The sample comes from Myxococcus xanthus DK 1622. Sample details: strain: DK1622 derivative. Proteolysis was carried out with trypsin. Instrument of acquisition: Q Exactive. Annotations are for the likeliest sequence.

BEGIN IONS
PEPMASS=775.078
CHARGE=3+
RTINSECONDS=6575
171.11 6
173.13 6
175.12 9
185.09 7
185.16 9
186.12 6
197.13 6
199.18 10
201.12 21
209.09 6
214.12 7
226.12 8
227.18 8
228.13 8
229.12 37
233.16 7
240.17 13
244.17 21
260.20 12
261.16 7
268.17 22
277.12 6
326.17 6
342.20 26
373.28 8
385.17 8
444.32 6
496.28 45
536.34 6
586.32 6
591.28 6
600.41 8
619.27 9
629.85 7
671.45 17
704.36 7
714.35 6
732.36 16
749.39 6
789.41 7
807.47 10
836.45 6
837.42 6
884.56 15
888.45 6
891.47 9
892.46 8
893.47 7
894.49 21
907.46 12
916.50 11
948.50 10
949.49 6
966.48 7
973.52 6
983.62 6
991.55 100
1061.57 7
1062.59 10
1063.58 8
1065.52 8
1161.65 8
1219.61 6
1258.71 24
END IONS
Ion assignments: y2 +LK 260.20, y3 +L 373.28, y4 +Y 536.34, y7 +AEA 807.47, y8 +S 894.49, y9 +P 991.55, y9++ 496.28, y11 +GL 1161.65, y12 +P 1258.71, y12++ 629.85, b2 +VE 229.12, b3 +L 342.20, b8 789.41, b10 +FE 1065.52, b12 +PG 1219.61, a2 201.12, internal GL 171.11, internal PS 185.09, internal LL-CO 199.18, internal VGG 214.12, internal LL 227.18, internal PGL 268.17, internal FE 277.12, internal PSAE 385.17, internal PSAEAY 619.27
Shortlist:
1. VELVGGSFFEPGLPSAEAYLLK | 0.99
PTMs: none; Formula: C110H167N23O32; Monoisotopic mass: 2322.2148 Da; Explained intensity: 57%; From protein: O-methyltransferase family protein (MXAN_2296, Q1DA06); Protein positions: 226-247; Measured neutral mass: 2322.212 Da; Order not fixed by the main ion series: V1-E2, V4-F8, F9-E10, A16-A18, L21-K22